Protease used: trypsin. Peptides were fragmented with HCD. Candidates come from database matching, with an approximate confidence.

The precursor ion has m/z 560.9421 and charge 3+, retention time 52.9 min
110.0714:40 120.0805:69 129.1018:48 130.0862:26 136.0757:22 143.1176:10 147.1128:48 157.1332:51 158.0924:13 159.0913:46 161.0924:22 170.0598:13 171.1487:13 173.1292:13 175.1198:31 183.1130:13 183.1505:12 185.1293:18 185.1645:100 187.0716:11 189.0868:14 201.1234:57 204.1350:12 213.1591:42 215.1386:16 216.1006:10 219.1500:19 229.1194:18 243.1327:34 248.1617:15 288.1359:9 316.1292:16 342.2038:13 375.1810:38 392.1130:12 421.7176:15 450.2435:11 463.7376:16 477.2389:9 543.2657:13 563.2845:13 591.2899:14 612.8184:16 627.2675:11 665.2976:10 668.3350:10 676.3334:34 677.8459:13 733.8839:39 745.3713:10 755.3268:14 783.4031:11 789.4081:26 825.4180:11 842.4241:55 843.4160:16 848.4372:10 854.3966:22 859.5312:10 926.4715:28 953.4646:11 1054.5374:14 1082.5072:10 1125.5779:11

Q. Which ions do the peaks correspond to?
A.
m/z 175.1198: y(1) +R
m/z 375.1810: y(3) +PC
m/z 627.2675: y(5) +HD
m/z 755.3268: y(6) +Q
m/z 854.3966: y(7) +V
m/z 953.4646: y(8) +V
m/z 477.2389: y(8)++
m/z 1082.5072: y(9) +E
m/z 591.2899: y(10)++ +V
m/z 185.1293: b(2) +AL
m/z 158.0924: y(1)-NH3
m/z 157.1332: a(2)
m/z 110.0714: immonium H
m/z 159.0913: immonium W

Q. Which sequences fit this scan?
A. ALWEVEVVQHDPCR (99%)